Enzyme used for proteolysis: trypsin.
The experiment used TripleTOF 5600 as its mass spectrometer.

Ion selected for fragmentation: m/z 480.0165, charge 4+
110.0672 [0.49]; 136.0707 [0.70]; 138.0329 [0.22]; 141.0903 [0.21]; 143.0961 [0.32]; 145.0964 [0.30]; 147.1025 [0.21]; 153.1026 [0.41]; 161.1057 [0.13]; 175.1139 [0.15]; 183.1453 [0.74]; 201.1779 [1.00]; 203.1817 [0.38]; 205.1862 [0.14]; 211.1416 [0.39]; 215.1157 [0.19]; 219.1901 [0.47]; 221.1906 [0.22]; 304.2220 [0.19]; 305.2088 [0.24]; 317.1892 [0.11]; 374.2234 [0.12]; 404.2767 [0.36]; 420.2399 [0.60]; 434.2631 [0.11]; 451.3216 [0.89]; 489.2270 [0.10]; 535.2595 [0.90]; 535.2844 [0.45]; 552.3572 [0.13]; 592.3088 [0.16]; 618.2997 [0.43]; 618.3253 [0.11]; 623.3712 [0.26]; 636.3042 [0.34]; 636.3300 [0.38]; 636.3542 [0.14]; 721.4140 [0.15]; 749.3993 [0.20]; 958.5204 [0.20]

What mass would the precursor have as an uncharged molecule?
Multiplying (m/z − 1.00728) by 4 gives a neutral mass of 1916.037 Da.

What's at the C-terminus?
K (lysine).

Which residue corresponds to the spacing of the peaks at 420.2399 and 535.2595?
Delta = 115.0196; match: aspartate (D) (residue mass 115.0269).

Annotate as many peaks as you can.
y1 +K[+304.2054] 451.3216; y2 +T 552.3572; y6 958.5204; b1 +[+304.2054]-D 420.2399; b2 +D 535.2595; b3 +T 636.3042; b4 +L 749.3993; b3-H2O 618.2997

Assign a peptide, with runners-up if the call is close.
[+304.2054]-DDTLPLYDGATK[+304.2054]
Conf.: near certain

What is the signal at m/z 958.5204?
m/z 958.5204 is labelled y6, which refers to the last 6 residues (YDGATK), charge 1+.